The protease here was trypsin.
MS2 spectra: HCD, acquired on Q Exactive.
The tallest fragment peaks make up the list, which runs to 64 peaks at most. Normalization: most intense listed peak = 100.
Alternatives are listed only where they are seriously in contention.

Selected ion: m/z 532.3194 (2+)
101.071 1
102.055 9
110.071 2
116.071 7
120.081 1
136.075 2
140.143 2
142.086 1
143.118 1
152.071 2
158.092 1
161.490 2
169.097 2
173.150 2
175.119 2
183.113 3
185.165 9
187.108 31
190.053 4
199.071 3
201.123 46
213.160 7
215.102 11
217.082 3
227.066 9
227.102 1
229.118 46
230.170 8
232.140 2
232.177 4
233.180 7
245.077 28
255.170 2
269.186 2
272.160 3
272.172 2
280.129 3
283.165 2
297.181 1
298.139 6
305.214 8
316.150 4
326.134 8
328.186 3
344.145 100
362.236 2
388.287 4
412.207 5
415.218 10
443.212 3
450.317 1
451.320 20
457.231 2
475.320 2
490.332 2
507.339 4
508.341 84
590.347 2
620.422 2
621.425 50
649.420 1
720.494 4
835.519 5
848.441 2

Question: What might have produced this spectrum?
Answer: VEDVLGK[+304.2071] (0.95)

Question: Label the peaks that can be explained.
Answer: imm(E) at 102.055 | int. VL-CO at 185.165 | int. DV-CO at 187.108 | a2 at 201.123 | int. VL at 213.160 | int. DV at 215.102 | int. ED-CO at 217.082 | int. ED-H2O at 227.066 | b2 at 229.118 | int. ED at 245.077 | whole tag at 305.214 | a3 at 316.150 | b3-H2O at 326.134 | int. DVL at 328.186 | b3 at 344.145 | a4 at 415.218 | b4 at 443.212 | y1 at 451.320 | int. EDVL at 457.231 | y2-H2O at 490.332 | y2 at 508.341 | y3 at 621.425 | y4 at 720.494 | y5 at 835.519